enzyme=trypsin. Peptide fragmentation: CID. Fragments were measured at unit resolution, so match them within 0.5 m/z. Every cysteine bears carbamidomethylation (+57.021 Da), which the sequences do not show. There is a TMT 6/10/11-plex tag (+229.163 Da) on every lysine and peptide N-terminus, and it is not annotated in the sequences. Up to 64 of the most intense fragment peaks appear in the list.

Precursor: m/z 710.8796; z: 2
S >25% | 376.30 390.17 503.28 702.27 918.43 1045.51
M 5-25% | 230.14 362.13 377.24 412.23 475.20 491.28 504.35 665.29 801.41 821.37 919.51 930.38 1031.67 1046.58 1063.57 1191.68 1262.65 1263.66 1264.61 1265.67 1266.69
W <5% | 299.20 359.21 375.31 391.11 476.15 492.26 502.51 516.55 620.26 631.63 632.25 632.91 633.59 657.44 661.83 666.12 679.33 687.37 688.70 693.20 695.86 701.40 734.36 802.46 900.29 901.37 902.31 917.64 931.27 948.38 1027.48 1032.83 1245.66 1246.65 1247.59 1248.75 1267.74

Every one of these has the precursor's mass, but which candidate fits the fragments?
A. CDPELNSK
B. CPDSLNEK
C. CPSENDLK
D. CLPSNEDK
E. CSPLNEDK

D
Matched b and y ions stand at 5 for A, 6 for B, 5 for C, 14 for D and 11 for E.

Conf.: 99%
Ions assigned: 376.30 [y(1)], 491.28 [y(2)], 620.26 [y(3)], 734.36 [y(4)], 821.37 [y(5)], 918.43 [y(6)], 1031.67 [y(7)], 390.17 [b(1)], 503.28 [b(2)], 687.37 [b(4)], 801.41 [b(5)], 930.38 [b(6)], 1045.51 [b(7)], 359.21 [y(1)-NH3], 1027.48 [b(7)-H2O], 362.13 [a(1)], 475.20 [a(2)], 702.27 [precursor-H2O++], 377.24 [y(1) 13C], 391.11 [b(1) 13C], 492.26 [y(2) 13C], 504.35 [b(2) 13C], 802.46 [b(5) 13C], 919.51 [y(6) 13C], 931.27 [b(6) 13C], 1032.83 [y(7) 13C], 1046.58 [b(7) 13C]